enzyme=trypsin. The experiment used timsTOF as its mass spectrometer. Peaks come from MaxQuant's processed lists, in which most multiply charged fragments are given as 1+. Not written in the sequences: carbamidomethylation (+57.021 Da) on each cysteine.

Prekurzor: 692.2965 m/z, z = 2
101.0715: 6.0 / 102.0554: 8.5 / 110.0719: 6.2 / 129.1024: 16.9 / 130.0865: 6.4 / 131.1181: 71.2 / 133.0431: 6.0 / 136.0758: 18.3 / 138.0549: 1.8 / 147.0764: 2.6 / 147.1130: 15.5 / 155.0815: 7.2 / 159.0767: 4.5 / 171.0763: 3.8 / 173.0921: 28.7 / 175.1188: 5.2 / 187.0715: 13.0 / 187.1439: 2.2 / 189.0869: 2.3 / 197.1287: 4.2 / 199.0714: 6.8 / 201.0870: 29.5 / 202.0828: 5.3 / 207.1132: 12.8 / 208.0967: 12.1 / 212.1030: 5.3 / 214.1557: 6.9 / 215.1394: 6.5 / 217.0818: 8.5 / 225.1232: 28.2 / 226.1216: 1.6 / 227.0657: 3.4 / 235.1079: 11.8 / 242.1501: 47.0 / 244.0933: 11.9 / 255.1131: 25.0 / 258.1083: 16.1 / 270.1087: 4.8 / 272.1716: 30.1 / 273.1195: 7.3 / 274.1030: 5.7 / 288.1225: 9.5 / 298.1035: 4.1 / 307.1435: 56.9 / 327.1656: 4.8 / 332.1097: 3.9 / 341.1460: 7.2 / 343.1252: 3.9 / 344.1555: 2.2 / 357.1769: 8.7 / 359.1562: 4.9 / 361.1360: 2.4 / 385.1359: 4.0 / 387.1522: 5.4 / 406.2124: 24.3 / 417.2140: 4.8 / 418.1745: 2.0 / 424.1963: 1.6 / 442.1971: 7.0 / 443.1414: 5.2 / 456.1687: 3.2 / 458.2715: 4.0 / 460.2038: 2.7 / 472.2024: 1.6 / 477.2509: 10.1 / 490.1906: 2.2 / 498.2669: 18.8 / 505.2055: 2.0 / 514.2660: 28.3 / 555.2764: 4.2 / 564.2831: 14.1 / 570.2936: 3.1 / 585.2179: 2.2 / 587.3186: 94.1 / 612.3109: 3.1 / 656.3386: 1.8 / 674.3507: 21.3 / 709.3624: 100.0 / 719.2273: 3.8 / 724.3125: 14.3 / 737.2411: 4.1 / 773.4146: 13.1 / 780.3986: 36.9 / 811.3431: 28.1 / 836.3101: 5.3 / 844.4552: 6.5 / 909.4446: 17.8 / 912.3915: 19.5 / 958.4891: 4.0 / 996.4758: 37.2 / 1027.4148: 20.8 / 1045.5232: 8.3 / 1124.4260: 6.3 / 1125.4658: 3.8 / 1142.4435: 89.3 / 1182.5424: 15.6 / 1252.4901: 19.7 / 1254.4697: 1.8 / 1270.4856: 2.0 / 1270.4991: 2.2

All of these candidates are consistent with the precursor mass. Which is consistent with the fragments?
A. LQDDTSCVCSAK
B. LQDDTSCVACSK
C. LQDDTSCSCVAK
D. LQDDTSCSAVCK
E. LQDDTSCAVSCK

Pick D, LQDDTSCSAVCK.

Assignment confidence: 0.99
Explained peaks:
101.0715,Q immonium
129.1024,y1-H2O
130.0865,y1-NH3
133.0431,C(cam) immonium
147.1130,y1
214.1557,a2
225.1232,b2-NH3
242.1501,b2
307.1435,y2
332.1097,DDT internal
357.1769,b3
406.2124,y3
418.1745,CSAV internal
472.2024,b4
477.2509,y4
505.2055,y9-H2O²⁺
564.2831,y5
724.3125,y6
811.3431,y7
912.3915,y8
1027.4148,y9
1124.4260,y10-H2O
1142.4435,y10
1252.4901,y11-H2O
1270.4991,y11